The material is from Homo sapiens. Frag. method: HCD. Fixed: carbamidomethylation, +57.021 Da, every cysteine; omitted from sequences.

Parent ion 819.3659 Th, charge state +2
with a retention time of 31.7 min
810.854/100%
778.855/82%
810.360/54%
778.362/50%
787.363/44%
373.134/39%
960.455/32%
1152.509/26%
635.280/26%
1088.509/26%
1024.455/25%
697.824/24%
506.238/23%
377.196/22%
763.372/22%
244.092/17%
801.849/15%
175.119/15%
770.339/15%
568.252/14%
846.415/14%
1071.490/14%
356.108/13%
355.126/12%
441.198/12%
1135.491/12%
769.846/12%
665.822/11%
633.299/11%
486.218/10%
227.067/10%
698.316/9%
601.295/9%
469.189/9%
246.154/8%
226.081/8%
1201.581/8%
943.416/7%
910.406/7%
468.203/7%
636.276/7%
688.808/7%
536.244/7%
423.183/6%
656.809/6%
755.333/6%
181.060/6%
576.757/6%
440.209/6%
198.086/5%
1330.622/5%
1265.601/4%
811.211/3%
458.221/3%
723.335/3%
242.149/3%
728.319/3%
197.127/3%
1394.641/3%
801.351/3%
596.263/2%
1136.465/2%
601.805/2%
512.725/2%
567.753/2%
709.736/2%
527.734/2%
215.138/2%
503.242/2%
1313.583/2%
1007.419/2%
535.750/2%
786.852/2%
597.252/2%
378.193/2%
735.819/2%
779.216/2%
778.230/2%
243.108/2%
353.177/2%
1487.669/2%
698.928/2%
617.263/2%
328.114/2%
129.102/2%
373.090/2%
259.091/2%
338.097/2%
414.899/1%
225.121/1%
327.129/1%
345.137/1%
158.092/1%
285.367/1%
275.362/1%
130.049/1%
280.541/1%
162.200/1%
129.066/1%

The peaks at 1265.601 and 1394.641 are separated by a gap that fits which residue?
The interval measures 129.040 and matches glutamate (E), residue mass 129.043.

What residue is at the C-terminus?
Arginine, R.

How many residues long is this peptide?
13 amino acid residues.

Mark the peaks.
175.119 y1; 246.154 y2; 377.196 y3; 506.238 y4; 635.280 y5; 763.372 y6; 910.406 y7; 1024.455 y8; 512.725 y8++; 1152.509 y9; 576.757 y9++; 1265.601 y10; 633.299 y10++; 1394.641 y11; 697.824 y11++; 755.333 y12++; 244.092 b2; 373.134 b3; 486.218 b4; 728.319 b6; 158.092 y1-NH3; 617.263 y5-H2O; 846.415 y7-CH4SO; 960.455 y8-CH4SO; 1007.419 y8-NH3; 1088.509 y9-CH4SO; 1135.491 y9-NH3; 567.753 y9-H2O++; 568.252 y9-NH3++; 665.822 y11-CH4SO++; 688.808 y11-H2O++; 723.335 y12-CH4SO++; 226.081 b2-H2O; 227.067 b2-NH3; 355.126 b3-H2O; 356.108 b3-NH3; 468.203 b4-H2O; 469.189 b4-NH3; 596.263 b5-H2O; 597.252 b5-NH3; 345.137 a3; 458.221 a4; 787.363 parent-CH4SO++; 810.360 parent-H2O++; 810.854 parent-NH3++; 242.149 internal IQ; 243.108 internal QN; 259.091 internal EE

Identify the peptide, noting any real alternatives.
QDEIQNM[+15.9949]KEEMAR (prob. 99%)

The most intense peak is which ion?
m/z 810.854 corresponds to parent-NH3++, i.e. the whole peptide after loss of ammonia.

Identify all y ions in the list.
y1, y2, y3, y4, y5, y6, y7, y8, y9, y10, y11 and y12.

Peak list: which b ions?
b2, b3, b4 and b6.